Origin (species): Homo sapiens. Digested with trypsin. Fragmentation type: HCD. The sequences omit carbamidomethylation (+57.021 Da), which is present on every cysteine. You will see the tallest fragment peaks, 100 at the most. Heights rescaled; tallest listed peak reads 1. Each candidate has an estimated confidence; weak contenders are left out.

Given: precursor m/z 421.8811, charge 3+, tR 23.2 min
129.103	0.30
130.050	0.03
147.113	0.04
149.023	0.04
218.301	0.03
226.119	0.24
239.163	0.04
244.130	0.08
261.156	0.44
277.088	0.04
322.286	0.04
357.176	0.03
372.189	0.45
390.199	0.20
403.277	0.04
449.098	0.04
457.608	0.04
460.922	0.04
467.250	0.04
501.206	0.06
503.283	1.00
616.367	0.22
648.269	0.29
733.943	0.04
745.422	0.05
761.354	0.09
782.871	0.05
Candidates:
  DKQM[Oxidation]ELLENK (confident)
Molecular formula: C52H90N14O20S
Backbone bonds with an ion: 7 of 9
Species: Homo sapiens
Precursor neutral mass: 1262.621 Da
Stretches of unproven order: D1-K2, M4-E5
Matched peaks: {"147.113": "y1", "261.156": "y2", "390.199": "y3", "503.283": "y4", "616.367": "y5", "244.130": "b2", "372.189": "b3", "648.269": "b5", "761.354": "b6", "129.103": "y1-H2O", "226.119": "b2-H2O", "277.088": "internal M[Oxidation]E", "357.176": "internal LEN"}